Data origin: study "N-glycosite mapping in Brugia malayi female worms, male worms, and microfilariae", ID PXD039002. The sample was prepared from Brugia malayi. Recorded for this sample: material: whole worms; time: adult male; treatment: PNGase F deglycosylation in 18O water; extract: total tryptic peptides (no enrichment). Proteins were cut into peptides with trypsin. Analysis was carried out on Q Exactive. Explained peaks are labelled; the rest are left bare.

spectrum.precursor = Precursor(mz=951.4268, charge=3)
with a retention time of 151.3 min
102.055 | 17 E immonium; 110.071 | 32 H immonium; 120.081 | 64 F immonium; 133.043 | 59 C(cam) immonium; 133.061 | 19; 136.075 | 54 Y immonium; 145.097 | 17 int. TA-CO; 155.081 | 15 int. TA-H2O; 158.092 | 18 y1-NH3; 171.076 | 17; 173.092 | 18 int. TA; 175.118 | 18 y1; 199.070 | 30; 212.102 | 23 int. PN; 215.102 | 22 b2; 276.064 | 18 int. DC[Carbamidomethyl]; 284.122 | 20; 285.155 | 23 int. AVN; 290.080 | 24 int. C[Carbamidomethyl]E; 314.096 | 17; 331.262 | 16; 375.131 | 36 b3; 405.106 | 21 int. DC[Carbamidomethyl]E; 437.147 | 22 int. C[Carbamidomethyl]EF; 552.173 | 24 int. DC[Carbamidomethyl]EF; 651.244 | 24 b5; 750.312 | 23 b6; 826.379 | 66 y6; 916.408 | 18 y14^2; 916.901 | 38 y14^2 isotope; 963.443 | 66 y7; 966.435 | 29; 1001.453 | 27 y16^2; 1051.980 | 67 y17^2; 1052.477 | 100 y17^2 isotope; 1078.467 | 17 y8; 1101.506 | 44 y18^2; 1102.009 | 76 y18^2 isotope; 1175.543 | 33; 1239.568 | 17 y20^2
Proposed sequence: VDC[Carbamidomethyl]EFVTAVNAEYLYDHPNYNYR [probable]
Mods: carbamidomethylation on C3 | Calculated monoisotopic mass: 2851.2548 Da | Share of listed intensity explained: 86% | Bonds covered: 10 of 22 | Species: Brugia malayi | Neutral mass: 2851.259 Da | Order not shown by the fragments: V1-D2, E4-F5, A8-V9, N10-Y15, P18-Y22